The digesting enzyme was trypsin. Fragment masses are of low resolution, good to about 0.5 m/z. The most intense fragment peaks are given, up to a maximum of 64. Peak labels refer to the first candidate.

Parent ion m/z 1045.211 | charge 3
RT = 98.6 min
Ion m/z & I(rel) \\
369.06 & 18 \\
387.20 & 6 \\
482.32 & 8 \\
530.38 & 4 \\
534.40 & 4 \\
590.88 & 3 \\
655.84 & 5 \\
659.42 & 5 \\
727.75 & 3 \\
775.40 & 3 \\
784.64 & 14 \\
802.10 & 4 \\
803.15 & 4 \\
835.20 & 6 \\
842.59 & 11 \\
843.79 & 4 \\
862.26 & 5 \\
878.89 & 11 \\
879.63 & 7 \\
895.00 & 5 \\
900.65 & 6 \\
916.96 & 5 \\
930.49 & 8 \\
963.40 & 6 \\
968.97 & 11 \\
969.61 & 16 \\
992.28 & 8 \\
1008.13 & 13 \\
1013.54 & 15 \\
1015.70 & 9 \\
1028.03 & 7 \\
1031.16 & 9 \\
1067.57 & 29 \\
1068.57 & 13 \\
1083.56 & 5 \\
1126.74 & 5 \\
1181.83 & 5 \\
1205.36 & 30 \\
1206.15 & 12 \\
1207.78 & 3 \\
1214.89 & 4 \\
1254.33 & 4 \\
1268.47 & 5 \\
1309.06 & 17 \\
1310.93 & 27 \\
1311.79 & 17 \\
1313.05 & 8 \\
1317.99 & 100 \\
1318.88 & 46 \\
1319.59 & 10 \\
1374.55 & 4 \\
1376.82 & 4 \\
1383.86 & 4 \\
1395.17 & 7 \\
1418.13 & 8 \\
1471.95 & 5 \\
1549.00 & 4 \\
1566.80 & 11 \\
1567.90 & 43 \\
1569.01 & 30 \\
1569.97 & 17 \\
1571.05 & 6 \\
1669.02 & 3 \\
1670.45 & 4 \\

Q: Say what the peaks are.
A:
- 530.38: y4
- 659.42: y5
- 900.65: y7
- 1013.54: y8
- 1126.74: y9
- 1310.93: y11
- 1567.90: y13
- 1669.02: y14
- 835.20: y14++
- 1205.36: y21++
- 1317.99: y23++
- 878.89: y23+++
- 1374.55: y24++
- 1418.13: y25++
- 969.61: y26+++
- 387.20: b4
- 879.63: b9
- 1566.80: b15
- 1181.83: b22++
- 369.06: b4-H2O
- 482.32: b5-H2O
- 1376.82: b13-H2O
- 1309.06: y23-H2O++ or y23-NH3++
- 1311.79: y11 13C
- 1569.01: y13 13C

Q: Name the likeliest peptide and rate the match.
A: (+42.01)-ADASIPKPGEEKEATPC(+57.02)PSILQLEELLR (high, 99%)

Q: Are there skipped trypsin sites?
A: Missed after K12; count 1.